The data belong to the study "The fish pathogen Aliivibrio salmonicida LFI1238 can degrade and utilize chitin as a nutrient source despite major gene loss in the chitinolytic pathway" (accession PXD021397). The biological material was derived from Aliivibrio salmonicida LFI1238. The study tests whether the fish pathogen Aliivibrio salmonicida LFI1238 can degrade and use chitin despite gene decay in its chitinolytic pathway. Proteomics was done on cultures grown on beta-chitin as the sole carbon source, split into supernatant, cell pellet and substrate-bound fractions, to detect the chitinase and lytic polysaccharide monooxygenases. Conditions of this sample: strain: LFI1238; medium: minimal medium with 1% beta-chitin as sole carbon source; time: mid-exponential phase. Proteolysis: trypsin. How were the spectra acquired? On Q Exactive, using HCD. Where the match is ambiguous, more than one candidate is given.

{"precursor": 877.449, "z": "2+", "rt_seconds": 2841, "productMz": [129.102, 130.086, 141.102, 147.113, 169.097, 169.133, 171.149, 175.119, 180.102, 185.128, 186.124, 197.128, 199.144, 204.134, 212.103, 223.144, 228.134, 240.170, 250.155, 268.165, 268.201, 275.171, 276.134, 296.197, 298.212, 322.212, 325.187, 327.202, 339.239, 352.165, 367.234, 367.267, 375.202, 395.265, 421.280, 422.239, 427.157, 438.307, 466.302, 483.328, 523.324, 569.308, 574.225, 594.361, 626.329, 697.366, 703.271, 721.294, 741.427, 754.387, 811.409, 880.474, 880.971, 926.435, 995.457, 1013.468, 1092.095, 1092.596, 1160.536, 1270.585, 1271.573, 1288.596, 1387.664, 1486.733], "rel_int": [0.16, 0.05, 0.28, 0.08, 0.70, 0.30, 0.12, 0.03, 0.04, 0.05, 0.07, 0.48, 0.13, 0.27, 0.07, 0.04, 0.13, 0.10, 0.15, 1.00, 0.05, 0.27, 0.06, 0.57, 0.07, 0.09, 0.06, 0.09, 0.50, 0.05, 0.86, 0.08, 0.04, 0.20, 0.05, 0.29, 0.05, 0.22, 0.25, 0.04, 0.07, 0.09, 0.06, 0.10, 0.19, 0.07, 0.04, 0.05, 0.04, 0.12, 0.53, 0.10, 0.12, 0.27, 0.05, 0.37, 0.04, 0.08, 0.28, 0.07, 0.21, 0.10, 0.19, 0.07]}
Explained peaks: y1+ +K at 147.113, y2+ +G at 204.134, y3+ +A at 275.171, y4+ +F at 422.239, y5+ +F at 569.308, y6+ +G at 626.329, y7+ +A at 697.366, y8+ +G at 754.387, y9+ +G at 811.409, y10+ +N[Deamidated] at 926.435, y11+ +S at 1013.468, y12+ +F at 1160.536, y13+ +Q at 1288.596, y14+ +V at 1387.664, y15+ +V at 1486.733, b2+ +AP at 169.097, b3+ +V at 268.165, b4+ +V at 367.234, b5+ +V at 466.302, b6+ +Q at 594.361, b7+ +F at 741.427, y1-H2O+ at 129.102, y1-NH3+ at 130.086, y2-H2O+ at 186.124, y11-H2O+ at 995.457, y13-H2O+ at 1270.585, y13-NH3+ at 1271.573, b3-H2O+ at 250.155, a2+ at 141.102, a3+ at 240.170, a4+ at 339.239, a5+ at 438.307, int PV-CO at 169.133, int VV-CO at 171.149, int PV at 197.128, int VV at 199.144, int VQ at 228.134, int QF at 276.134, int PVV at 296.197, int VVV at 298.212, int VVQ at 327.202, int GFF at 352.165, int VQF at 375.202, int PVVV at 395.265, int PVVVQ at 523.324
Peptide: APVVVQFSN[Deamidated]GGAGFFAGK
Confidence in the match: 99%
Molecular formula: C82H120N20O23 | Calculated monoisotopic mass: 1752.8835 Da | Backbone bonds with an ion: 16 of 17 | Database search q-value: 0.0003 | Protein match: Fructose-bisphosphate aldolase (fbaA, B6EMW3) | Location: 55-72 | Residues the ladder does not order: A1-P2